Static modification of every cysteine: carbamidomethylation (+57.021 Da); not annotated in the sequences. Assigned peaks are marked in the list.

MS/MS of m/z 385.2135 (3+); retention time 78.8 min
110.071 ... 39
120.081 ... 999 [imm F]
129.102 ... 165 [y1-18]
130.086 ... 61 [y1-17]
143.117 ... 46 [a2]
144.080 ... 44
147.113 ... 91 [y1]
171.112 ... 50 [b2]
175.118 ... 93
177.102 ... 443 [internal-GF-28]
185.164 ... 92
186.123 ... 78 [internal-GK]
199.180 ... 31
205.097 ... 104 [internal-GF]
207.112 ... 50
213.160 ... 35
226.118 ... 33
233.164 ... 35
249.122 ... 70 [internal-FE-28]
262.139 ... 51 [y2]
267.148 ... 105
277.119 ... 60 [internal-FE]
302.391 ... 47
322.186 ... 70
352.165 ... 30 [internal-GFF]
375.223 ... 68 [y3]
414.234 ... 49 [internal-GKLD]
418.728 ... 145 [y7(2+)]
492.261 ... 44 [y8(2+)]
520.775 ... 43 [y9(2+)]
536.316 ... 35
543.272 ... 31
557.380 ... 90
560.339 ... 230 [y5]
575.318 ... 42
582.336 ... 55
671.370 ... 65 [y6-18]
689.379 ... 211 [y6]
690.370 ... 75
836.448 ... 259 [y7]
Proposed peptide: LGFFEGKLDK
Estimated confidence: 99%
Modified residues: none
Chemical formula: C55H84N12O15
Precursor error: +0.7 ppm
Share of listed intensity explained: 77%
Neutral mass: 1152.619 Da
Residues the ladder does not order: G6-K7

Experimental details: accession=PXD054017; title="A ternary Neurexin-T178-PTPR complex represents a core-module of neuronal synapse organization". The study covers Mus musculus and Rattus norvegicus. Conditions of this sample: material: brain membrane fraction; treatment: none (input membranes); method: Q Exactive HF-X, HCD top25. The peptides come from proteins digested with trypsin. Spectra were acquired by HCD fragmentation.